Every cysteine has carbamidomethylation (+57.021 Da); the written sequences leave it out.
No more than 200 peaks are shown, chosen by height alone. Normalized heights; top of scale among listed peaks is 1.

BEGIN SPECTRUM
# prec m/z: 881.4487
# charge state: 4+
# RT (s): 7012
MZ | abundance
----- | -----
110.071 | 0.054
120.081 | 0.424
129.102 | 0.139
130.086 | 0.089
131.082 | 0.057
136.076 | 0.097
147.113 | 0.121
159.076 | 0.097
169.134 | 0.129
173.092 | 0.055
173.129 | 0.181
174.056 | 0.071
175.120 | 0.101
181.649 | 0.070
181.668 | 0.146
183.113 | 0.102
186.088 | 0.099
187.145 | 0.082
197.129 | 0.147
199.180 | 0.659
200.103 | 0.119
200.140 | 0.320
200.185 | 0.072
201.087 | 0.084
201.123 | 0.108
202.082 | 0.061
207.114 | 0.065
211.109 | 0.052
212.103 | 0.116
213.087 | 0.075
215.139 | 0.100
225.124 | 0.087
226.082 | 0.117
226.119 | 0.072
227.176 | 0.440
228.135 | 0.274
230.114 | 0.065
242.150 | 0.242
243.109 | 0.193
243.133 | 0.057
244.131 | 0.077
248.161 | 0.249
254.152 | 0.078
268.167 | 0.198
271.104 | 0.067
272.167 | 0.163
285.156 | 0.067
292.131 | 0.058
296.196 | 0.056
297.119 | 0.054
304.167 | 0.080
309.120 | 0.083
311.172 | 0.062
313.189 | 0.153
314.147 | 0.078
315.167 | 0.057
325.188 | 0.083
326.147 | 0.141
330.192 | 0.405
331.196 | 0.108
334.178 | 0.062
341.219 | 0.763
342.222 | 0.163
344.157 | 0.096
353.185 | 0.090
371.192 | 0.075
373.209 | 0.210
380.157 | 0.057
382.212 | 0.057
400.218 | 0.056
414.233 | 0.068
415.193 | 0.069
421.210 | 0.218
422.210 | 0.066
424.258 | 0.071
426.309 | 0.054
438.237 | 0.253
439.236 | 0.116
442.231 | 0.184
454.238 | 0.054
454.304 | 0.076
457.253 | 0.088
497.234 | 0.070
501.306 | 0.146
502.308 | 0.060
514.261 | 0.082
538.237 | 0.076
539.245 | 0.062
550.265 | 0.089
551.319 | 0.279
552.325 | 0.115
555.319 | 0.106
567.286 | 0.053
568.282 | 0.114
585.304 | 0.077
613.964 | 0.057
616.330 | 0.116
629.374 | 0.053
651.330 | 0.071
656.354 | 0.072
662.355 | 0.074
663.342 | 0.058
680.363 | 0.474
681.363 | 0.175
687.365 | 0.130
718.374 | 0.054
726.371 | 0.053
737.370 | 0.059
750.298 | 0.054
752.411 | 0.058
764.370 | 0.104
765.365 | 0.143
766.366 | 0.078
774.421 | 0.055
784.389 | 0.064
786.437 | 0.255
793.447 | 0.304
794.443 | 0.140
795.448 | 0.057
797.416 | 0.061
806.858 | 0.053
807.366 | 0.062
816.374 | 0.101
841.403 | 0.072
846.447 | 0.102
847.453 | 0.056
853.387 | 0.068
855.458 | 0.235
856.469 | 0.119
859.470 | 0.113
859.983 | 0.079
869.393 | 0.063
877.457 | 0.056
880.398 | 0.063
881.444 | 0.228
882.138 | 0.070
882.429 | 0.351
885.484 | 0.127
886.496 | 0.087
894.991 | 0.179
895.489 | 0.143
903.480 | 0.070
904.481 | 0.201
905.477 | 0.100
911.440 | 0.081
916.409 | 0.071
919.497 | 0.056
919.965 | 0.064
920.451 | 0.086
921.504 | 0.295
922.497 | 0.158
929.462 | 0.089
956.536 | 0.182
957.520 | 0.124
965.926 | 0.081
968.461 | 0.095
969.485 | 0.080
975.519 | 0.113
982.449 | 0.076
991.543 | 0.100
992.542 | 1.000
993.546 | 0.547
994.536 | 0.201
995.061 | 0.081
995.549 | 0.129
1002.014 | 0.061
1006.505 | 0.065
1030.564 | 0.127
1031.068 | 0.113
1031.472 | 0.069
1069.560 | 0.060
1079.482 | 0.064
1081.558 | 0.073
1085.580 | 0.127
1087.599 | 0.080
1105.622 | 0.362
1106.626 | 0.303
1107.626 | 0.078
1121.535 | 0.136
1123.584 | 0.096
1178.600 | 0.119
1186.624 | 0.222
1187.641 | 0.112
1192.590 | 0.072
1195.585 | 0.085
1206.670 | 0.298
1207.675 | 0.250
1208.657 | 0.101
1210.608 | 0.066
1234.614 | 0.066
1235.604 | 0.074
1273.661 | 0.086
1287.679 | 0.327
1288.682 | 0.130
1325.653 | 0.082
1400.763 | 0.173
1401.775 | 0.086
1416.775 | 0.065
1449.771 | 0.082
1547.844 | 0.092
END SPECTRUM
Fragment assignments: 147.11 [y1], 248.16 [y2], 438.24 [y3], 551.32 [y4], 680.36 [y5], 793.45 [y6], 921.50 [y7], 992.54 [y8], 1105.62 [y9], 1206.67 [y10], 877.46 [y15(2+)], 227.18 [b2], 341.22 [b3], 454.30 [b4], 991.54 [b10], 129.10 [y1-H2O], 130.09 [y1-NH3], 421.21 [y3-NH3], 211.11 [y3-NH3(2+)], 662.36 [y5-H2O], 663.34 [y5-NH3], 904.48 [y7-NH3], 975.52 [y8-NH3], 969.49 [y17-NH3(2+)], 199.18 [a2], 426.31 [a4], 881.44 [precursor(4+)], 212.10 [internal ATG-H2O], 230.11 [internal ATG], 243.11 [internal GNA], 285.16 [internal NLG], 313.19 [internal IAQ], 314.15 [internal ANQ], 326.15 [internal NQT-H2O], 334.18 [internal SFV], 344.16 [internal NQT], 353.19 [internal QIE-H2O], 371.19 [internal QIE], 414.23 [internal QTIA], 415.19 [internal ANQT], 442.23 [internal AQIE], 110.07 [imm. H], 120.08 [imm. F], 200.19 [a2 isotope], 342.22 [b3 isotope], 422.21 [y3-NH3 isotope], 552.33 [y4 isotope], 681.36 [y5 isotope], 905.48 [y7-NH3 isotope], 993.55 [y8 isotope], 1106.63 [y9 isotope], 1107.63 [y9 2nd isotope], 1207.68 [y10 isotope]
Assignment: LLNLGNATGHPSFVM[+15.9949]SNSFANQTIAQIELW[+3.9949]TK (prob. 40%)
Observed mass: 3521.766 Da

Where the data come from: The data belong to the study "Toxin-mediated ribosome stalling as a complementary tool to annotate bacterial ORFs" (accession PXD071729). The sample was prepared from Mycobacterium tuberculosis H37Rv. Enzyme used for proteolysis: trypsin. MS instrument: Orbitrap Eclipse.